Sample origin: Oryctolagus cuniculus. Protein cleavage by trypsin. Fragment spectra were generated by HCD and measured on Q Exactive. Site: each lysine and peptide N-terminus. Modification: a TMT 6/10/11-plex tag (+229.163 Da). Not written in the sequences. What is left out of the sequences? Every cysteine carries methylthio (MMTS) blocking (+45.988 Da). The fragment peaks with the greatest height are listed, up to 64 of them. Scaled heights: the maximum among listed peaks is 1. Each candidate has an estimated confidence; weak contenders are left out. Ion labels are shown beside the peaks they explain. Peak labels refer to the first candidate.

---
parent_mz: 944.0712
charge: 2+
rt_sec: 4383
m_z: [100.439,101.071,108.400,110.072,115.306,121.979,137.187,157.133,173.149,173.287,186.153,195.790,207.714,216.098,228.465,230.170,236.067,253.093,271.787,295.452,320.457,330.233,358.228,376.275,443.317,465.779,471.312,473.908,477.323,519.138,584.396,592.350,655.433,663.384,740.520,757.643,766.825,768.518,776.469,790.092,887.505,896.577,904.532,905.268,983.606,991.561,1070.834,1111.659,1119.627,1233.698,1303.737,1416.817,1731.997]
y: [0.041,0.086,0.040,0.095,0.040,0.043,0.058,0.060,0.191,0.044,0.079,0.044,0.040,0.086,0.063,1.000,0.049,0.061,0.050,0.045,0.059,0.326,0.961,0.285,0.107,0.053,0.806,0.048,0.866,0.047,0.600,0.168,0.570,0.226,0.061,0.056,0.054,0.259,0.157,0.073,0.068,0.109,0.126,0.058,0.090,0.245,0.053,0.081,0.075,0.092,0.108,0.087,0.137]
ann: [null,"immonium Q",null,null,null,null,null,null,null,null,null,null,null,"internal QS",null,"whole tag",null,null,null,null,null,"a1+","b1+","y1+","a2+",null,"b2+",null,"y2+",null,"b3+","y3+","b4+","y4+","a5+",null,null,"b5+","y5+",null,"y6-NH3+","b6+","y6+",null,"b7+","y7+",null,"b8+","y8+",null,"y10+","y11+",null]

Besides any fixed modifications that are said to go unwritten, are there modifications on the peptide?
No modification to report.

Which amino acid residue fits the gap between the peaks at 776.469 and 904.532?
A difference of 128.063 is observed; it matches glutamine (Q), residue mass 128.059.

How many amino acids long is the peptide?
The peptide has 13 residues.

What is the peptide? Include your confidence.
QLLALQSQLADTK
Estimated confidence: very strong, 99%

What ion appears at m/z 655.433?
Assignment for m/z 655.433: b4+, i.e. the first 4 residues (QLLA), charge 1+.

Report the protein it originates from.
Myosin-10 (MYH10, A0A5F9CXR1), residues 1396 to 1408.